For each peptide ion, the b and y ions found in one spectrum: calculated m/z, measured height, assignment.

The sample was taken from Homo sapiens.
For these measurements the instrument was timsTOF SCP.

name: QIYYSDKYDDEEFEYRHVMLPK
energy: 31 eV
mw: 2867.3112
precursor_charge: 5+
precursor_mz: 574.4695
ions:
  - [242.150, 507, "b2"]
  - [244.166, 615, "y2"]
  - [488.290, 999, "y4"]
  - [531.251, 376, "b8(2+)"]
  - [586.816, 724, "y9(2+)"]
  - [587.359, 811, "y5"]
  - [646.278, 659, "b10(2+)"]
  - [660.350, 565, "y10(2+)"]
  - [724.871, 977, "y11(2+)"]
  - [789.393, 659, "y12(2+)"]
  - [898.430, 203, "b7"]
  - [904.420, 536, "y14(2+)"]

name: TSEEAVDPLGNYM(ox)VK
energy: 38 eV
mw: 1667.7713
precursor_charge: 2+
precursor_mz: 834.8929
ions:
  - [246.181, 384, "y2"]
  - [318.130, 922, "b3"]
  - [447.172, 897, "b4"]
  - [518.209, 888, "b5"]
  - [556.280, 999, "y4"]
  - [617.278, 598, "b6"]
  - [727.344, 845, "y6"]
  - [732.305, 546, "b7"]
  - [840.428, 230, "y7"]
  - [937.481, 410, "y8"]
  - [942.441, 77, "b9"]
  - [1052.508, 350, "y9"]
  - [1151.577, 435, "y10"]

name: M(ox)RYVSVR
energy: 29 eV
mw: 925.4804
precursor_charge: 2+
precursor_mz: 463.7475
ions:
  - [274.187, 576, "y2"]
  - [361.219, 783, "y3"]
  - [460.288, 999, "y4"]
  - [566.276, 807, "b4"]
  - [623.351, 232, "y5"]
  - [653.308, 735, "b5"]
  - [752.376, 448, "b6"]

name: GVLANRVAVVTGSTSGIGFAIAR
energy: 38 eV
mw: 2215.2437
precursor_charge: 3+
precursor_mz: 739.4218
ions:
  - [246.156, 811, "y2"]
  - [270.181, 540, "b3"]
  - [355.719, 641, "b7(2+)"]
  - [359.240, 452, "y3"]
  - [391.238, 779, "b8(2+)"]
  - [430.277, 754, "y4"]
  - [440.772, 848, "b9(2+)"]
  - [455.261, 402, "b5"]
  - [540.830, 635, "b11(2+)"]
  - [569.341, 999, "b12(2+)"]
  - [577.346, 679, "y5"]
  - [611.362, 635, "b6"]
  - [612.857, 371, "b13(2+)"]
  - [634.367, 515, "y6"]
  - [710.431, 735, "b7"]
  - [718.399, 126, "y15(2+)"]
  - [747.451, 364, "y7"]
  - [781.468, 314, "b8"]
  - [804.473, 572, "y8"]
  - [880.536, 578, "b9"]
  - [881.502, 484, "y18(2+)"]
  - [891.505, 364, "y9"]
  - [938.524, 434, "y19(2+)"]
  - [974.042, 654, "y20(2+)"]
  - [979.605, 383, "b10"]
  - [992.552, 609, "y10"]
  - [1021.573, 245, "b22(2+)"]
  - [1030.584, 515, "y21(2+)"]
  - [1080.652, 358, "b11"]
  - [1136.606, 578, "y12"]
  - [1137.674, 346, "b12"]
  - [1224.706, 465, "b13"]
  - [1237.654, 364, "y13"]

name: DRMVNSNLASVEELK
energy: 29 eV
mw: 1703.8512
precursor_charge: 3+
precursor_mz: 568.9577
ions:
  - [260.197, 311, "y2"]
  - [272.135, 265, "b2"]
  - [308.647, 593, "b5(2+)"]
  - [352.163, 410, "b6(2+)"]
  - [388.213, 452, "y7(2+)"]
  - [389.239, 170, "y3"]
  - [403.176, 311, "b3"]
  - [409.185, 999, "b7(2+)"]
  - [465.727, 593, "b8(2+)"]
  - [502.244, 344, "b4"]
  - [518.282, 629, "y4"]
  - [545.293, 118, "y10(2+)"]
  - [616.287, 943, "b5"]
  - [617.350, 481, "y5"]
  - [703.319, 357, "b6"]
  - [704.383, 141, "y6"]
  - [775.420, 695, "y7"]
  - [817.362, 367, "b7"]
  - [888.504, 223, "y8"]
  - [930.446, 347, "b8"]

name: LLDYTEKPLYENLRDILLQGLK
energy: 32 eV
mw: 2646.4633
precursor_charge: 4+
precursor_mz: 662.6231
ions:
  - [342.202, 299, "b3"]
  - [445.277, 452, "y4"]
  - [505.266, 598, "b4"]
  - [606.313, 583, "b5"]
  - [641.896, 759, "y11(2+)"]
  - [706.417, 773, "y12(2+)"]
  - [787.949, 999, "y13(2+)"]
  - [844.491, 663, "y14(2+)"]
  - [893.017, 795, "y15(2+)"]
  - [957.065, 591, "y16(2+)"]
  - [1021.586, 335, "y17(2+)"]
  - [1073.588, 401, "b9"]

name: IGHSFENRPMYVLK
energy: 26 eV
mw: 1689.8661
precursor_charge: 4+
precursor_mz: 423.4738
ions:
  - [260.197, 285, "y2"]
  - [308.172, 488, "b3"]
  - [359.265, 206, "y3"]
  - [393.182, 248, "b7(2+)"]
  - [471.233, 374, "b8(2+)"]
  - [510.787, 318, "y8(2+)"]
  - [522.329, 126, "y4"]
  - [542.272, 273, "b5"]
  - [575.308, 357, "y9(2+)"]
  - [585.280, 218, "b10(2+)"]
  - [648.842, 276, "y10(2+)"]
  - [692.358, 999, "y11(2+)"]
  - [716.346, 260, "b12(2+)"]
  - [750.422, 98, "y6"]
  - [785.358, 114, "b7"]
  - [1169.552, 36, "b10"]

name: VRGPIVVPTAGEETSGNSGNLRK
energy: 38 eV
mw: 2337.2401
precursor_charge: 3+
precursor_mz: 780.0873
ions:
  - [466.749, 898, "y9(2+)"]
  - [523.335, 999, "b5"]
  - [530.341, 876, "y4"]
  - [587.362, 782, "y5"]
  - [622.404, 311, "b6"]
  - [674.394, 507, "y6"]
  - [703.886, 796, "b14(2+)"]
  - [721.472, 731, "b7"]
  - [788.437, 348, "y7"]
  - [845.459, 405, "y8"]
  - [919.572, 507, "b9"]
  - [961.982, 442, "b20(2+)"]
  - [1042.043, 442, "y21(2+)"]
  - [1096.575, 65, "b22(2+)"]
  - [1348.645, 470, "y13"]

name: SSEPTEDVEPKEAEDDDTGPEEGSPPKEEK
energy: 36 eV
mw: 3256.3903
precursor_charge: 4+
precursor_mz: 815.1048
ions:
  - [276.155, 668, "y2"]
  - [304.114, 661, "b3"]
  - [364.203, 999, "y6(2+)"]
  - [401.167, 551, "b4"]
  - [436.230, 816, "y8(2+)"]
  - [502.214, 514, "b5"]
  - [613.799, 903, "y11(2+)"]
  - [630.346, 536, "y5"]
  - [631.257, 419, "b6"]
  - [642.309, 455, "y12(2+)"]
  - [692.833, 668, "y13(2+)"]
  - [727.398, 529, "y6"]
  - [807.860, 463, "y15(2+)"]
  - [814.430, 683, "y7"]
  - [822.350, 507, "b15(2+)"]
  - [845.352, 338, "b8"]
  - [871.452, 514, "y8"]
  - [974.395, 235, "b9"]
  - [1000.495, 426, "y9"]
  - [1129.537, 426, "y10"]
  - [1207.030, 551, "y22(2+)"]
  - [1226.590, 610, "y11"]

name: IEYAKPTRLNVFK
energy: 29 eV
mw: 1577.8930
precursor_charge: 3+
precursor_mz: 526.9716
ions:
  - [243.134, 513, "b2"]
  - [294.181, 406, "y2"]
  - [310.692, 543, "y5(2+)"]
  - [406.197, 509, "b3"]
  - [477.234, 467, "b4"]
  - [487.793, 486, "y8(2+)"]
  - [551.840, 941, "y9(2+)"]
  - [587.359, 999, "y10(2+)"]
  - [593.833, 624, "b10(2+)"]
  - [605.329, 142, "b5"]
  - [643.367, 467, "b11(2+)"]
  - [668.890, 616, "y11(2+)"]
  - [716.901, 368, "b12(2+)"]
  - [733.412, 742, "y12(2+)"]
  - [877.525, 195, "y7"]
  - [974.578, 651, "y8"]

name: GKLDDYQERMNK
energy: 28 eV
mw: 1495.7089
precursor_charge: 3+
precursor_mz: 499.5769
ions:
  - [261.156, 362, "y2"]
  - [299.208, 327, "b3"]
  - [392.196, 313, "y3"]
  - [403.203, 500, "y6(2+)"]
  - [414.235, 31, "b4"]
  - [484.735, 999, "y7(2+)"]
  - [529.262, 458, "b5"]
  - [542.248, 289, "y8(2+)"]
  - [548.297, 241, "y4"]
  - [599.761, 441, "y9(2+)"]
  - [656.304, 668, "y10(2+)"]
  - [677.340, 606, "y5"]
  - [805.398, 245, "y6"]
  - [968.462, 152, "y7"]
  - [1083.489, 38, "y8"]

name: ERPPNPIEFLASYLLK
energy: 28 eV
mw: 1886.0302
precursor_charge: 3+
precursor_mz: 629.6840
ions:
  - [260.197, 119, "y2"]
  - [286.151, 283, "b2"]
  - [346.180, 452, "b6(2+)"]
  - [383.204, 130, "b3"]
  - [402.722, 223, "b7(2+)"]
  - [404.252, 217, "y7(2+)"]
  - [467.243, 286, "b8(2+)"]
  - [477.787, 214, "y8(2+)"]
  - [536.344, 80, "y4"]
  - [540.777, 317, "b9(2+)"]
  - [594.299, 999, "b5"]
  - [597.319, 214, "b10(2+)"]
  - [623.376, 159, "y5"]
  - [632.838, 192, "b11(2+)"]
  - [647.376, 275, "y11(2+)"]
  - [694.413, 366, "y6"]
  - [801.451, 112, "y14(2+)"]
  - [804.436, 203, "b7"]
  - [807.497, 201, "y7"]
  - [814.428, 69, "b14(2+)"]
  - [933.479, 130, "b8"]
  - [954.566, 258, "y8"]
  - [1080.547, 72, "b9"]
  - [1083.609, 254, "y9"]
  - [1196.693, 137, "y10"]